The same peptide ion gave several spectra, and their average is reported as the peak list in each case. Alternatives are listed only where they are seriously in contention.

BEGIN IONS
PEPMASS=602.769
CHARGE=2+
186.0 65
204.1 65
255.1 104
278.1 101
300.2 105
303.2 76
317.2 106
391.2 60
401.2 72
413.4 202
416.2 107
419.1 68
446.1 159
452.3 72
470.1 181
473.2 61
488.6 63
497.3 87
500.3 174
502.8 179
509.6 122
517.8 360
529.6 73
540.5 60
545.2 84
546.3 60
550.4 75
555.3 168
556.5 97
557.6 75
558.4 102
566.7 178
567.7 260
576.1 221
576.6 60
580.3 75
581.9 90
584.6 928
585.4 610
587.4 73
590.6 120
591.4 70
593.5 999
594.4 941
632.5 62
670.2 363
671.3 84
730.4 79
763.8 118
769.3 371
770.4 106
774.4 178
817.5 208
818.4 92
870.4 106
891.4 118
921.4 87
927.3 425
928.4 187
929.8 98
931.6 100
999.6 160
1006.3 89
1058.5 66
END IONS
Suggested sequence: YNGTVDC[+57.0215]FTK [99%]
Modifications: carbamidomethylation on C7 | Formula: C52H77N13O18S | Calculated monoisotopic mass: 1203.5230 Da | Protein: Probable mitochondrial 2-oxodicarboxylate carrier (SPAC328.09, Q9P3T7) | Location: 141-150 | Organism: Schizosaccharomyces pombe | Order taken from the database: Y1-N2, C7-T9
What each peak is:
555.3,y4
670.2,y5 +D
769.3,y6 +V
870.4,y7 +T
927.3,y8 +G
278.1,b2 +YN
1058.5,b9
317.2,b3-18
419.1,b4-17
593.5,prec-18^2
671.3,y5 M+1
770.4,y6 M+1
928.4,y8 M+1

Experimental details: The specimen is from Schizosaccharomyces pombe. Fragmentation technique: CID. The fragment scans are low resolution (about ±0.5 m/z).